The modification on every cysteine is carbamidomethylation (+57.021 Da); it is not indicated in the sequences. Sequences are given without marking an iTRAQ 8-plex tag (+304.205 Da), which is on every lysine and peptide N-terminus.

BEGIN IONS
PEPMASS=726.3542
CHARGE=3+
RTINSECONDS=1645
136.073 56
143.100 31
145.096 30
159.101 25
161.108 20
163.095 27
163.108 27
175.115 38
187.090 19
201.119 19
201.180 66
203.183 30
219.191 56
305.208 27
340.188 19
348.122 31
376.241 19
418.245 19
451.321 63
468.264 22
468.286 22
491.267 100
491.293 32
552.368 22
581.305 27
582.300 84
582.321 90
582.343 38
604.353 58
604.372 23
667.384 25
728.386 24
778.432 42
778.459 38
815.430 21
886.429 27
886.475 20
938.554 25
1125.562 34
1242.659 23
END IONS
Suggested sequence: ADLPSQEDMGTFYTAAR
Confidence: probable
Also possible: n/a
Share of listed intensity explained: 24%; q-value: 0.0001; Species: Arachis hypogaea; Order not fixed by the main ion series: A1-D2, P4-M9, G10-T11, A15-R17
Assignments: [(159.101, "y(3)++"), (418.245, "y(4)"), (581.305, "y(5)"), (728.386, "y(6)"), (886.429, "y(8)"), (491.267, "b(2)"), (604.353, "b(3)"), (136.073, "imm. Y")]

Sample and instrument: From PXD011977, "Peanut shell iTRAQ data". The sample comes from Arachis hypogaea. Experimental condition: run type: fraction series; material: shell; extract: high-pH reversed-phase peptide fraction; itraq channels: mixed treatment conditions. Protein digestion was performed with trypsin. Mass spectrometer used: TripleTOF 5600.